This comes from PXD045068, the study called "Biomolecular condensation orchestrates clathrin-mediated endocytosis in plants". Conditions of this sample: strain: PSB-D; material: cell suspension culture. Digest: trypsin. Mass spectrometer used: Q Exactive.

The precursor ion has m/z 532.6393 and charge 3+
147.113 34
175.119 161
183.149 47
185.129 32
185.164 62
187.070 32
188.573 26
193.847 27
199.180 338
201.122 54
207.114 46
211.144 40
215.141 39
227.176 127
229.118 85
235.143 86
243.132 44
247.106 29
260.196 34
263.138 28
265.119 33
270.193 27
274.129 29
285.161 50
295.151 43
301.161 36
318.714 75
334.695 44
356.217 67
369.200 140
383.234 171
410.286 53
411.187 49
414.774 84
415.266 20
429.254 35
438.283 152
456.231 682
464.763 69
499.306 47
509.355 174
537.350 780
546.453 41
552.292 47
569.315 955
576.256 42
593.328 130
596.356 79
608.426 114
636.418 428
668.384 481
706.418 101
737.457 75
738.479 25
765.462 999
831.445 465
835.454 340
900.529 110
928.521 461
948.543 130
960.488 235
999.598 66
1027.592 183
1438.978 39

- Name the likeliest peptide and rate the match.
  RIPAVVEYVLSGHR (prob. 99%)

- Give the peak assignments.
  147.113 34 ?
175.119 161 y1
183.149 47 int(IP-CO)
185.129 32 ?
185.164 62 ?
187.070 32 ?
188.573 26 ?
193.847 27 ?
199.180 338 ?
201.122 54 int(LS)
207.114 46 ?
211.144 40 int(IP)
215.141 39 ?
227.176 127 ?
229.118 85 int(VE)
235.143 86 int(YV-CO)
243.132 44 ?
247.106 29 ?
260.196 34 ?
263.138 28 int(YV)
265.119 33 ?
270.193 27 b2
274.129 29 ?
285.161 50 y5 2+
295.151 43 y2-NH3
301.161 36 ?
318.714 75 b6 2+
334.695 44 y6 2+
356.217 67 ?
369.200 140 y3
383.234 171 b7 2+
410.286 53 a4
411.187 49 ?
414.774 84 ?
415.266 20 ?
429.254 35 ?
438.283 152 b4
456.231 682 y4
464.763 69 b8 2+
499.306 47 ?
509.355 174 a5
537.350 780 b5
546.453 41 ?
552.292 47 y5-NH3
569.315 955 y5
576.256 42 ?
593.328 130 ?
596.356 79 ?
608.426 114 a6
636.418 428 b6
668.384 481 y6
706.418 101 ?
737.457 75 ?
738.479 25 ?
765.462 999 b7
831.445 465 y7
835.454 340 ?
900.529 110 a8
928.521 461 b8
948.543 130 ?
960.488 235 y8
999.598 66 a9
1027.592 183 b9
1438.978 39 ?

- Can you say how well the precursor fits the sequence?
  Theory gives m/z 532.6387; the error is then +1.1 ppm.

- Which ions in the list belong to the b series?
  b2, b4, b5, b6, b7, b8 and b9.

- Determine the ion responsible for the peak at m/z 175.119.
  At m/z 175.119 the ion is y1, which denotes the last residue (R), charge 1+.

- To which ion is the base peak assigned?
  The m/z 765.462 peak is b7, meaning the first 7 residues (RIPAVVE), charge 1+.